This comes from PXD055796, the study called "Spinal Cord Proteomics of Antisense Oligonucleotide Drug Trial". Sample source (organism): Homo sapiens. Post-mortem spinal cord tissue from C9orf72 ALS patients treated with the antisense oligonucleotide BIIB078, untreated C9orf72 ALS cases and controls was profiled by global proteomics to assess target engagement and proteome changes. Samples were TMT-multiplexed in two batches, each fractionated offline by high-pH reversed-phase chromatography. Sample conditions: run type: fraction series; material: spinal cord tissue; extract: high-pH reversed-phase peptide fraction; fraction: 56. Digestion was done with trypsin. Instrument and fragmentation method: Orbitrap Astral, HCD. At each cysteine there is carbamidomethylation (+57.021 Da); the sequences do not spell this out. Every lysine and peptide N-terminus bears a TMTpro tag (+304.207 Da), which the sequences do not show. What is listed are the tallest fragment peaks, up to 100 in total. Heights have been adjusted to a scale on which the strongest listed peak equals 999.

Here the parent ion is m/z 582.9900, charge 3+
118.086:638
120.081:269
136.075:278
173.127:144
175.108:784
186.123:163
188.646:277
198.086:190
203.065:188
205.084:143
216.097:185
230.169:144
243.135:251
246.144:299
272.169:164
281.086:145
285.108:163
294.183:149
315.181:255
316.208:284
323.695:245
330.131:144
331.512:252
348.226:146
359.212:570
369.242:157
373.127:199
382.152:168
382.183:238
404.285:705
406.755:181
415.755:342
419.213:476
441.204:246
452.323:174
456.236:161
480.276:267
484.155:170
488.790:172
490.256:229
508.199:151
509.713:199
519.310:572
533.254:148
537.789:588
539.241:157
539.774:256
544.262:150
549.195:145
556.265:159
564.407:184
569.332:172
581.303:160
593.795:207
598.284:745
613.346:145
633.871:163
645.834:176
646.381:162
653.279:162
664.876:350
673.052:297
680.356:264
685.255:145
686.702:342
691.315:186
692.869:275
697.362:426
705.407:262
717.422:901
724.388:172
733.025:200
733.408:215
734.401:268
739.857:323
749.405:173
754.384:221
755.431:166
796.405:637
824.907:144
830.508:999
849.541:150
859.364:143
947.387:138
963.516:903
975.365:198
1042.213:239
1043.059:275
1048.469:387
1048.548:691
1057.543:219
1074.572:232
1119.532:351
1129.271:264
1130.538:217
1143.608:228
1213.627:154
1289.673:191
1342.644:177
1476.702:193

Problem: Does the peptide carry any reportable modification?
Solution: No modification to report.

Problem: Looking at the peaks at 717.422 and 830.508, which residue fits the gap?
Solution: Peak-to-peak difference 113.086; matches leucine or isoleucine (L/I), residue mass 113.084.

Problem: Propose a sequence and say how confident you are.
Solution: VQGGALEDSQLVAGV
Assignment confidence: very strong, 99%

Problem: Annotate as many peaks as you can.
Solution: 118.086: y1, 175.108: y2, 246.144: y3, 404.285: b1, 569.332: y6-NH3, 646.381: b4, 717.422: b5, 830.508: b6, 1057.543: b8-NH3, 1074.572: b8, 1143.608: b9-H2O, 1289.673: b10